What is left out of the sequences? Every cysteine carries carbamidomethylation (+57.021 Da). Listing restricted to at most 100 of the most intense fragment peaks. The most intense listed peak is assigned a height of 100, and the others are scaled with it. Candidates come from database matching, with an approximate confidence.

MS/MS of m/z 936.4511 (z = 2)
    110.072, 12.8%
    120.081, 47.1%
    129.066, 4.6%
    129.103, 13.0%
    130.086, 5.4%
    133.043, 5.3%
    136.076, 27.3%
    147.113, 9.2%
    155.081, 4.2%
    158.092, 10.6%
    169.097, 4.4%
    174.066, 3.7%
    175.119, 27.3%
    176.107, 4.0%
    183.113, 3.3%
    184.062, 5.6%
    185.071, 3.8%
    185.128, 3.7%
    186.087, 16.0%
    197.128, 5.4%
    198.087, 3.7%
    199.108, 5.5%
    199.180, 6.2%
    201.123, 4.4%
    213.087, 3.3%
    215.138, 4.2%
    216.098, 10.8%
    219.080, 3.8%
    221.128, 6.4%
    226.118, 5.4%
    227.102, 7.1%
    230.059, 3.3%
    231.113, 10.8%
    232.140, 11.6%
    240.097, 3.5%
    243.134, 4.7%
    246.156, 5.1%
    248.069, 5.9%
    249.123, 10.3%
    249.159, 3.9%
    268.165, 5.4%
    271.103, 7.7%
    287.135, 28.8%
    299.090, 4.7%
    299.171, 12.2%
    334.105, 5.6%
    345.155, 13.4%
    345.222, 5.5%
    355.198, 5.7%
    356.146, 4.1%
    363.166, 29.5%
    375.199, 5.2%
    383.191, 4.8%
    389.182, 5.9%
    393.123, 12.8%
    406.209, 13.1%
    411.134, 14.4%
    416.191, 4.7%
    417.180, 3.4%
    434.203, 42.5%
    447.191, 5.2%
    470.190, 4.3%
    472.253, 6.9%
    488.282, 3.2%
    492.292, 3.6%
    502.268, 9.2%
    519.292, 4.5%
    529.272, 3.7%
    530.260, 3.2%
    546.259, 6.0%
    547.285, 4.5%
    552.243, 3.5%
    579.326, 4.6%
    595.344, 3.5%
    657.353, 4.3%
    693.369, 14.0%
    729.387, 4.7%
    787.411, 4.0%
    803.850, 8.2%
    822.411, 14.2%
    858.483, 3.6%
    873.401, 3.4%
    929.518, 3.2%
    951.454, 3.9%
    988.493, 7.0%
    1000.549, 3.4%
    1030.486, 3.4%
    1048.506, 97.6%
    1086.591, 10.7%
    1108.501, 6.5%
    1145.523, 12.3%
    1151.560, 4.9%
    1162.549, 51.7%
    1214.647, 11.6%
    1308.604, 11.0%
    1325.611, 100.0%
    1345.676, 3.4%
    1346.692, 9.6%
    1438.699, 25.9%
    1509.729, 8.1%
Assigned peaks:
Imm-F: 120.081
Imm-Y: 136.076
y(1)-17: 158.092
y(1): 175.119
internal AI: 185.128
internal NA: 186.087
internal TN-18: 198.087
internal PE-28: 199.108
internal TN: 216.098
a(2): 221.128
internal PE: 227.102
b(2)-18: 231.113
y(2): 232.140
b(2): 249.123
internal TNA: 287.135
internal NAI: 299.171
b(3)-18: 345.155
y(3): 345.222
internal PEE: 356.146
b(3): 363.166
a(4): 406.209
b(4)-18: 416.191
b(4)-17: 417.180
b(4): 434.203
internal NPEE: 470.190
y(4): 492.292
a(5): 519.292
b(5)-18: 529.272
b(5)-17: 530.260
b(5): 547.285
y(5): 579.326
y(6): 693.369
y(7): 822.411
y(8): 951.454
y(9)-18: 1030.486
y(9): 1048.506
y(10)-17: 1145.523
y(10): 1162.549
y(11): 1325.611
y(12): 1438.699
y(13): 1509.729
What it could be:
1) FTNAIYNPEENSFLGR (99%)
PTMs: none
Chemical formula: C84H122N22O27
Calculated monoisotopic mass: 1870.8850 Da
Precursor mass error: +1.4 ppm
Share of listed intensity explained: 67%
Bond coverage: 14 of 15
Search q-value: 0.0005
Neutral mass: 1870.888 Da
Order not fixed by the main ion series: F1-T2

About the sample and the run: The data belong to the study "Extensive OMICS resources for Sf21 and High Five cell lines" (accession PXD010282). The study covers Spodoptera frugiperda and Trichoplusia ni. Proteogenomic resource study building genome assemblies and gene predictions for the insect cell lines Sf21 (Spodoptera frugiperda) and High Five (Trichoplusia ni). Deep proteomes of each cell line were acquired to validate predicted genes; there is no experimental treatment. Protein digestion was performed with trypsin. Fragment peaks have been charge-reduced to 1+ wherever their charge could be determined.